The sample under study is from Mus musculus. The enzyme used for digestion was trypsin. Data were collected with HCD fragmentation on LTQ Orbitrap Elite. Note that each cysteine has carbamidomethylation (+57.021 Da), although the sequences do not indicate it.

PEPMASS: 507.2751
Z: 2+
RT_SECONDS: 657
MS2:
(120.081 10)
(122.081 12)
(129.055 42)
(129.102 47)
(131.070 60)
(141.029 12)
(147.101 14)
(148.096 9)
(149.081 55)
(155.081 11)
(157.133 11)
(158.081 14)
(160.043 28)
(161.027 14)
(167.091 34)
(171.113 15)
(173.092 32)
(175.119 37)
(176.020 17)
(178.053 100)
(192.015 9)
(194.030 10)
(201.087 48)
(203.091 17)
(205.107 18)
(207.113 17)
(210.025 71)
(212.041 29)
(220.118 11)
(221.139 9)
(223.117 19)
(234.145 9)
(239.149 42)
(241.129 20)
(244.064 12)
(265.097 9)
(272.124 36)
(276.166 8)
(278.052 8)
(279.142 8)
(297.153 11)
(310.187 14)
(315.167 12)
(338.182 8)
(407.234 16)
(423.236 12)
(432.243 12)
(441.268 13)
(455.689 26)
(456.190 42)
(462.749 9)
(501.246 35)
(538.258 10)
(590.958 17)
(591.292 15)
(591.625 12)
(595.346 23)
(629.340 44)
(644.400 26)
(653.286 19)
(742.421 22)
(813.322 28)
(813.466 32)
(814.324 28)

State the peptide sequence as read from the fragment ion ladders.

Charge 2+ and m/z 507.2751 put the neutral mass of the precursor at 1012.536 Da.

y ladder, read from the C-terminal end, beginning with water plus a proton (19.018):
y1 175.119: +156.101 = R
y2 338.182: +163.063 = Y
y3 501.246: +163.064 = Y
y4 629.340: +128.094 = K
y5 742.421: +113.081 = L/I
y6 813.466: +71.045 = A
Between the last y ion and the whole peptide (MH+): 200.08 = tentatively A + E, order unknown

b series, N-terminal residue first, counted from a proton (1.007):
b2 201.087: +200.080 = tentatively A + E, order unknown
b3 272.124: +71.037 = A

Putting the steps together: [200.080 Da]ALKYYR. This is not a full sequence. Read L as L or I.

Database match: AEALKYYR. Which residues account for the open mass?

Gap 200.080 -> AE (200.080)
Calculated mass 1012.534 Da; observed 1012.536 Da.

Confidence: high
Ion assignments:
| m/z | ion |
|---|---|
| 201.09 | b2 |
| 629.34 | y4 |
| 175.12 | y1 |
| 272.12 | b3 |
| 501.25 | y3 |
| 173.09 | a2 |
| 813.47 | y6 |
| 742.42 | y5 |
| 407.23 | y6^2 |
| 462.75 | y7-H2O^2 |
| 338.18 | y2 |